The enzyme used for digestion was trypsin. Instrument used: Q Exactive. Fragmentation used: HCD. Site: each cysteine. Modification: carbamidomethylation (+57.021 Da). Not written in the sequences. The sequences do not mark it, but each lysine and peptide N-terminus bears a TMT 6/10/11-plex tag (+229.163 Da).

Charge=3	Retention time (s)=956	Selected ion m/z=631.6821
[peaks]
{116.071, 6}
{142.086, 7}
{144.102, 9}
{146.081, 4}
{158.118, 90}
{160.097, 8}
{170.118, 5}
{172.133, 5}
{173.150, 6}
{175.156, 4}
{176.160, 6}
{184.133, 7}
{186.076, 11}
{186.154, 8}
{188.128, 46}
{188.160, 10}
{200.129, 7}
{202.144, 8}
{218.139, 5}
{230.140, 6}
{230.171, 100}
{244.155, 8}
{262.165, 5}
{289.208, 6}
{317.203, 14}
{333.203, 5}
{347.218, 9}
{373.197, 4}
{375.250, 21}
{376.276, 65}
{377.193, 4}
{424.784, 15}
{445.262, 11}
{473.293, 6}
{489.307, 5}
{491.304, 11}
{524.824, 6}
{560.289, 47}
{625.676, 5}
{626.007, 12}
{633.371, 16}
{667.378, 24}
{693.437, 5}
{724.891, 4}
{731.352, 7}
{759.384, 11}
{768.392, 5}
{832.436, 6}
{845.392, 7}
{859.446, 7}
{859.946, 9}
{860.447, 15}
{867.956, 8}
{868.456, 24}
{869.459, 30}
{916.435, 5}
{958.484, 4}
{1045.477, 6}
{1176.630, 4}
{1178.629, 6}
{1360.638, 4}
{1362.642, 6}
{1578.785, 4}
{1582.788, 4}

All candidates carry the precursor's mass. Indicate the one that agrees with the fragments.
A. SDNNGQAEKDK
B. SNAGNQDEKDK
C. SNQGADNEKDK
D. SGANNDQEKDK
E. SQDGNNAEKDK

E, which is SQDGNNAEKDK. Series b and y, matched ions: 10 for A, 8 for B, 8 for C, 10 for D and 15 for E.

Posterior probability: 99%
Ion assignments: 230.171 whole tag | 289.208 a1 | 317.203 b1 | 376.276 y1 | 424.784 y3^2 | 445.262 b2 | 473.293 y2-H2O | 489.307 y4^2 | 491.304 y2 | 524.824 y5^2 | 560.289 b3 | 625.676 precursor-H2O^3 | 626.007 precursor-NH3^3 | 667.378 y8^2 | 724.891 y9^2 | 731.352 b5 | 759.384 b10^2 | 845.392 b6 | 916.435 b7 | 1045.477 b8